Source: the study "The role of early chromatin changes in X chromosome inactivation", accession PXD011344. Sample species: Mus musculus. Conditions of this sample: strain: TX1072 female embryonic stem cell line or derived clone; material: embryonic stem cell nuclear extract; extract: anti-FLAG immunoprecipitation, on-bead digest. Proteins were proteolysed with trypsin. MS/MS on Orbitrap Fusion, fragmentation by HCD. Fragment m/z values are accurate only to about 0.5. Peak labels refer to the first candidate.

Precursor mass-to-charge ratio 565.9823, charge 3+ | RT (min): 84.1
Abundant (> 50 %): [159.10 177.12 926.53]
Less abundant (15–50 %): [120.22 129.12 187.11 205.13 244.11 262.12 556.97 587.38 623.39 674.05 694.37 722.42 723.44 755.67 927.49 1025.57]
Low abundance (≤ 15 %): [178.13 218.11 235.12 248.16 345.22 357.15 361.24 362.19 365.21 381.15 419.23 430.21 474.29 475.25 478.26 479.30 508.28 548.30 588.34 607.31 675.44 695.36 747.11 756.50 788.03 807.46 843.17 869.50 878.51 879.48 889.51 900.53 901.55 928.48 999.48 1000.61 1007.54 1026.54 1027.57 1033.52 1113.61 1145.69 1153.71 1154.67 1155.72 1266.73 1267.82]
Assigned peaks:
- 120.22: imm F
- 129.12: y(1)-H2O
- 159.10: a(2)
- 187.11: b(2)
- 218.11: y(2)
- 365.21: y(3)
- 430.21: b(4)
- 478.26: y(4)
- 479.30: y(4)+i
- 607.31: y(5)
- 694.37: y(6)
- 695.36: y(6)+i
- 755.67: y(13)(2+)
- 807.46: y(7)
- 878.51: y(8)
- 889.51: b(8)
- 1007.54: y(9)-H2O
- 1025.57: y(9)
- 1026.54: y(9)+i
- 1153.71: y(10)
- 1154.67: y(10)+i
- 1266.73: y(11)
- 1267.82: y(11)+i
Peptide: SVNELKFAISELFAK
Est. probability: 99%
Cleavages seen: 11 of 14 | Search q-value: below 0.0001 | Protein match: Nucleolin (Ncl, P09405) | Position in protein: 321-335 | Taxon: Mus musculus | Residues whose order the peaks leave open: S1-V2, N3-E4, A14-K15